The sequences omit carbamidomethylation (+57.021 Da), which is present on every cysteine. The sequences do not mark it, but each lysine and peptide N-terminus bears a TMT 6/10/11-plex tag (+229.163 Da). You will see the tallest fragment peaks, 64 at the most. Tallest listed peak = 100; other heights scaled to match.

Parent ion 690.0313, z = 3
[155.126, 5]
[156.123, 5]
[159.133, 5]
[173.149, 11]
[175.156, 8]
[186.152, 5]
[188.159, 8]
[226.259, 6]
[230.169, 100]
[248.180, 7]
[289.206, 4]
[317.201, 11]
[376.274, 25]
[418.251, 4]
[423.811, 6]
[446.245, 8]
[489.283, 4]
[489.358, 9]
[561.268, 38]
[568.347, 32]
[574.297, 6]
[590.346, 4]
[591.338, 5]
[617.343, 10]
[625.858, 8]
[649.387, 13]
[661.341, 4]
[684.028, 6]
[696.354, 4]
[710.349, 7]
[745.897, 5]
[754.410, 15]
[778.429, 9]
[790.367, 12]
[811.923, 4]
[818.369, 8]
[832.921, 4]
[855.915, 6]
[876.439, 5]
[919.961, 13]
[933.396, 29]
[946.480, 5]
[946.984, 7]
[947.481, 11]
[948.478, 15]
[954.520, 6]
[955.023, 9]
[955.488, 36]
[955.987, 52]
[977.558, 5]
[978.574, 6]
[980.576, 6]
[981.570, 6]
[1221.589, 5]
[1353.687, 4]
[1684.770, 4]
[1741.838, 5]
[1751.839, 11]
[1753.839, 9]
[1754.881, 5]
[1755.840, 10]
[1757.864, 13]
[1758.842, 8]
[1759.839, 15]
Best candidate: SEDQEDKECLK
Posterior probability: 0.99
PTMs: only the fixed ones
Formula: C78[13C]12H149N18[15N]3O31S
Calculated monoisotopic mass: 2067.0763 Da
Precursor error: -2.0 ppm
Explained intensity: 50%
Bonds covered: 9 of 10
From protein: Son of sevenless homolog 1 (SOS1, Q07889)
Organism: Homo sapiens
Precursor neutral mass: 2067.072 Da
Stretches of unproven order: Q4-E5
Annotated peaks: y1 at 376.274 | y2 at 489.358 | y3 at 649.387 | y4 at 778.429 | y5^2+ at 568.347 | y6^2+ at 625.858 | y8^2+ at 754.410 | y9^2+ at 811.923 | y10^2+ at 876.439 | b1 at 317.201 | b2 at 446.245 | b3 at 561.268 | b5 at 818.369 | b6 at 933.396 | b8^2+ at 710.349 | b9^2+ at 790.367 | y6-17^2+ at 617.343 | y8-17^2+ at 745.897 | a1 at 289.206 | a2 at 418.251 | prec-18^3+ at 684.028 | cleaved tag at 230.169

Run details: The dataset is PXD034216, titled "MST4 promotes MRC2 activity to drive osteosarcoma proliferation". Species: Homo sapiens. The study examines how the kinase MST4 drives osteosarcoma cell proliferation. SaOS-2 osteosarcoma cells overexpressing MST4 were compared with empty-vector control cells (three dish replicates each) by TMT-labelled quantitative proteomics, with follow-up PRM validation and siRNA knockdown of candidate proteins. Recorded for this sample: strain: SaOS-2; material: osteosarcoma cells; tmt mix: MST4 overexpression and empty vector control, three replicates each. Proteolytic enzyme: trypsin. Run on Orbitrap Fusion, fragmented with HCD.